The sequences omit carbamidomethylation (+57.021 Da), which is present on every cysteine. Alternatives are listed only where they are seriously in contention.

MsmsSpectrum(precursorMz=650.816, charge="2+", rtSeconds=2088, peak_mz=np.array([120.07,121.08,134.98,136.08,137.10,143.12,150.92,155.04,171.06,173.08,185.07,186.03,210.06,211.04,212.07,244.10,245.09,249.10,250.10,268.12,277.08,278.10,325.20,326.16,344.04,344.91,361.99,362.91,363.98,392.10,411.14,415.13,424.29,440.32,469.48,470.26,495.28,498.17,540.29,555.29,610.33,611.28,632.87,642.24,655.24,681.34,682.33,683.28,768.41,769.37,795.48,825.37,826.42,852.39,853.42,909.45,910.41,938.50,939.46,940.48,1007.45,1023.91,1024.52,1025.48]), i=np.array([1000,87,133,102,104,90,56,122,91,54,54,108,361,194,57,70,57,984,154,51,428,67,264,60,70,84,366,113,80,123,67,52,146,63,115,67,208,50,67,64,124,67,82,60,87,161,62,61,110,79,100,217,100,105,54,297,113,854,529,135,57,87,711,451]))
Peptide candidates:
- FEDGGNADAVGLK[Label:13C(6)15N(2)] (0.99)
Modified residues: a heavy SILAC label on K13
Molecular formula: C49[13C]6H85N13[15N]2O21
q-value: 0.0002
Protein match: [NU+] prion formation protein 1 (NEW1, Q08972)
Protein's organism: Saccharomyces cerevisiae
Identified fragments:
137.10	y1-H2O
155.04	y1
249.10	a2
268.12	y2
277.08	b2
325.20	y3
392.10	b3
424.29	y4
495.28	y5
610.33	y6
681.34	y7
682.33	y7 iso1
795.48	y8
852.39	y9
853.42	y9 iso1
909.45	y10
910.41	y10 iso1
1007.45	y11-NH3
1024.52	y11
1025.48	y11 iso1

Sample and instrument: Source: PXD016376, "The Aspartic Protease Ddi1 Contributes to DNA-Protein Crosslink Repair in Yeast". organism=Saccharomyces cerevisiae. The study asks whether the conserved aspartic protease Ddi1 helps repair DNA-protein crosslinks in budding yeast. Chromatin from yeast lacking WSS1 and DDI1, complemented with either wild-type DDI1 or the protease-dead ddi1-D220A and treated with hydroxyurea, was compared by SILAC proteomics. Recorded for this sample: material: chromatin fraction. Protease: trypsin. Acquisition details: instrument Orbitrap Fusion, fragmentation HCD. The fragment scans are low resolution (about ±0.5 m/z).